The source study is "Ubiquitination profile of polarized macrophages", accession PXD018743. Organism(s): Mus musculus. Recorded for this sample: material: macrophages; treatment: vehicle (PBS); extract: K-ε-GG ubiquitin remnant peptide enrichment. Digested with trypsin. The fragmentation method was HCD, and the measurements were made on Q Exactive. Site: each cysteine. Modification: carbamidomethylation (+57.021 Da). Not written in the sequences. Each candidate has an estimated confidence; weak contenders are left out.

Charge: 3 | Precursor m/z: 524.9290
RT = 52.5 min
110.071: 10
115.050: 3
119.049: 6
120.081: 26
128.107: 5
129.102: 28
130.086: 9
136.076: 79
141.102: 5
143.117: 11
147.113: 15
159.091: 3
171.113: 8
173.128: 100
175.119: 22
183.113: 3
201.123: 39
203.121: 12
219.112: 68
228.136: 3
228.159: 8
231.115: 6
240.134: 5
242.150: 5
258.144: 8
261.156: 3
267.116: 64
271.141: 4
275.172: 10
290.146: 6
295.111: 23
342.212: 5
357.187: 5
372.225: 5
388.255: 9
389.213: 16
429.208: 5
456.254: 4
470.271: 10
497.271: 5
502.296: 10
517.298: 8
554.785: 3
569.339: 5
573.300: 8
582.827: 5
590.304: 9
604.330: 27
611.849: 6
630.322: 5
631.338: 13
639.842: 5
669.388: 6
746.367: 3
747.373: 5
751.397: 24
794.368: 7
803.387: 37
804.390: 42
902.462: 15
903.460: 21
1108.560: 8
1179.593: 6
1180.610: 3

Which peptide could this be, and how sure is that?
YMVADK(+114.04)FSELQK, 99%

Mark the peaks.
Imm-Y (136.076), a2+ (267.116), y1-H2O+ (129.102), y5+ (604.330), Imm-F (120.081), y6+ (751.397), b2+ (295.111), y1+ (147.113), y2+ (275.172), y1-NH3+ (130.086), y9++ (590.304), y3+ (388.255), y8+ (1108.560), y4+ (517.298), y2-NH3+ (258.144), y9+ (1179.593), internal-ADK(+114.04) (429.208), y7++ (497.271), y10++ (639.842), y8++ (554.785)

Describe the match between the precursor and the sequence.
theoretical_mz=524.9291; error=-0.1 ppm.